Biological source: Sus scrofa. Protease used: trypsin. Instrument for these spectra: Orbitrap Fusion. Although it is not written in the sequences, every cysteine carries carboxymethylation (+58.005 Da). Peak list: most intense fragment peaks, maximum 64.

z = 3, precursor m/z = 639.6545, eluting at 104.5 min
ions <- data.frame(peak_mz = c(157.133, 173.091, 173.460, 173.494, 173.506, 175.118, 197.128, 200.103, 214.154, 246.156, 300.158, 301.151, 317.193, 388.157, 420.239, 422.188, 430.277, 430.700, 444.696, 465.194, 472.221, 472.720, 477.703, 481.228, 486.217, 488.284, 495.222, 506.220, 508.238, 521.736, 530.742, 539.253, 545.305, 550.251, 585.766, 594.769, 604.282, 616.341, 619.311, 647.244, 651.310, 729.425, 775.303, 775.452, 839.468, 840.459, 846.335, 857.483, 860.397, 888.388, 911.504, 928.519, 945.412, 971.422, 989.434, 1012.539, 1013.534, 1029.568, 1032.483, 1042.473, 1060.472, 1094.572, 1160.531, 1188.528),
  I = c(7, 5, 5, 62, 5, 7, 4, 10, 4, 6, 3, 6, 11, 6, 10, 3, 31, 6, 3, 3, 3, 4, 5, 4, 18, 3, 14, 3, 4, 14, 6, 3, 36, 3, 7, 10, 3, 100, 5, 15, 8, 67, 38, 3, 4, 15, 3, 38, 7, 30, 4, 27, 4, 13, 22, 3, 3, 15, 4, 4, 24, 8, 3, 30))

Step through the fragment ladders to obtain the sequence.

The precursor ion at m/z 639.6545 carries charge 3+, so its neutral mass is 1915.942 Da.

Here is the y series, read from the C-terminus and starting from water plus a proton (19.018):
y1 175.118: +156.100 = R
y2 246.156: +71.038 = A
y3 317.193: +71.037 = A
y4 430.277: +113.084 = L/I
y5 545.305: +115.028 = D
y6 616.341: +71.036 = A
y7 729.425: +113.084 = L/I
y8 857.483: +128.058 = Q
y9 928.519: +71.036 = A
y10 1029.568: +101.049 = T
The last y ion falls 887.38 short of MH+, which corresponds to unidentified residues

b fragments, read from the N-terminus, starting with one proton (1.007):
b(n) 647.244: +646.237 = unidentified residues
b(n) 775.303: +128.059 = Q
b(n) 888.388: +113.085 = L/I
b(n) 989.434: +101.046 = T
b(n) 1060.472: +71.038 = A
b(n) 1188.528: +128.056 = Q

Combined: [646.237 Da]QLTAQLADLAAR. These steps give only the mass of each gap. L = Leu or Ile.

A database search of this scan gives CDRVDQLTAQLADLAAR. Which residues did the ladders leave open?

C[Carboxymethyl]DRVD accounts for the 646.237 gap (calc. 646.238).
The whole peptide comes to 1915.942 Da, against 1915.942 measured.

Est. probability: 0.99
Fragment ions:
| m/z | ion |
|---|---|
| 173.091 | internal TA |
| 175.118 | y1 |
| 200.103 | internal AQ |
| 246.156 | y2 |
| 300.158 | y6-NH3++ |
| 301.151 | internal TAQ |
| 317.193 | y3 |
| 388.157 | b6++ |
| 420.239 | y8-H2O++ |
| 430.277 | y4 |
| 444.696 | b7++ |
| 486.217 | b8-H2O++ |
| 495.222 | b8++ |
| 521.736 | b9-H2O++ |
| 530.742 | b9++ |
| 545.305 | y5 |
| 585.766 | b10-H2O++ |
| 594.769 | b10++ |
| 616.341 | y6 |
| 647.244 | b5 |
| 651.310 | b11++ |
| 729.425 | y7 |
| 775.303 | b6 |
| 839.468 | y8-H2O |
| 840.459 | y8-NH3 |
| 857.483 | y8 |
| 860.397 | a7 |
| 888.388 | b7 |
| 928.519 | y9 |
| 971.422 | b8-H2O |
| 989.434 | b8 |
| 1012.539 | y10-NH3 |
| 1013.534 | y10-NH3 isotope |
| 1029.568 | y10 |
| 1032.483 | a9 |
| 1060.472 | b9 |
| 1160.531 | a10 |
| 1188.528 | b10 |